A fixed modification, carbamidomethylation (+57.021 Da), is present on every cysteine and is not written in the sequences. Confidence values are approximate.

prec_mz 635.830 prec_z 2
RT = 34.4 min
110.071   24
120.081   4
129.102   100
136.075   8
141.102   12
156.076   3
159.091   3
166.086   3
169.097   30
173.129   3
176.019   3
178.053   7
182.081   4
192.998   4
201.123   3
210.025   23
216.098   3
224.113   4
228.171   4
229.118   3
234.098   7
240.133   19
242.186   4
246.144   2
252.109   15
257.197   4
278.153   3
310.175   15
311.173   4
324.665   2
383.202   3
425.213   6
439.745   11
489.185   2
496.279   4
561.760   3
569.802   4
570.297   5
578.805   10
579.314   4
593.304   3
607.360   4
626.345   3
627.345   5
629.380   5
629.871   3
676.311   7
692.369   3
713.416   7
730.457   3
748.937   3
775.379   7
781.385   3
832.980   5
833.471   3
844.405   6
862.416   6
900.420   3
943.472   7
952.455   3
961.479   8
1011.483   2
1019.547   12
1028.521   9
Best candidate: GGHPNNVVSVKY
Assignment confidence: 99%
Modifications: none
Formula: C56H87N17O17
Calculated monoisotopic mass: 1269.6466 Da
Share of listed intensity explained: 32%
Cleavages seen: 7 of 11
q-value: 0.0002
Source protein: Kinesin-like protein KIF21A (KIF21A, Q7Z4S6)
Position in protein: 1384-1395
Precursor neutral mass: 1269.645 Da
Order not fixed by the main ion series: P4-V7
Peak assignments:
110.071   24 "imm. H"
120.081   4 "n/a"
129.102   100 "n/a"
136.075   8 "imm. Y"
141.102   12 "n/a"
156.076   3 "n/a"
159.091   3 "n/a"
166.086   3 "n/a"
169.097   30 "n/a"
173.129   3 "n/a"
176.019   3 "n/a"
178.053   7 "n/a"
182.081   4 "y1"
192.998   4 "n/a"
201.123   3 "n/a"
210.025   23 "n/a"
216.098   3 "n/a"
224.113   4 "a3"
228.171   4 "n/a"
229.118   3 "n/a"
234.098   7 "b3-18"
240.133   19 "n/a"
242.186   4 "n/a"
246.144   2 "n/a"
252.109   15 "b3"
257.197   4 "n/a"
278.153   3 "n/a"
310.175   15 "y2"
311.173   4 "n/a"
324.665   2 "n/a"
383.202   3 "n/a"
425.213   6 "internal PNNV"
439.745   11 "n/a"
489.185   2 "n/a"
496.279   4 "y4"
561.760   3 "n/a"
569.802   4 "y10-18(2+)"
570.297   5 "y10-17(2+)"
578.805   10 "y10(2+)"
579.314   4 "n/a"
593.304   3 "n/a"
607.360   4 "n/a"
626.345   3 "n/a"
627.345   5 "n/a"
629.380   5 "n/a"
629.871   3 "n/a"
676.311   7 "b7"
692.369   3 "n/a"
713.416   7 "n/a"
730.457   3 "n/a"
748.937   3 "n/a"
775.379   7 "b8"
781.385   3 "n/a"
832.980   5 "n/a"
833.471   3 "n/a"
844.405   6 "b9-18"
862.416   6 "b9"
900.420   3 "n/a"
943.472   7 "b10-18"
952.455   3 "n/a"
961.479   8 "b10"
1011.483   2 "n/a"
1019.547   12 "y9"
1028.521   9 "n/a"

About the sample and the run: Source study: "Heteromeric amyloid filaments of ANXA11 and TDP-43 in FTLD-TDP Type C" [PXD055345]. The sample derives from Homo sapiens. Recorded for this sample: material: prefrontal cortex, sarkosyl-insoluble filament extract; clinical group: FTLD-TDP type C; extract: sarkosyl-insoluble, chymotrypsin digest; fraction: 2. The proteins underwent chymotrypsin digestion. Mass spectrometer: Q Exactive Plus. Fragmentation method: HCD.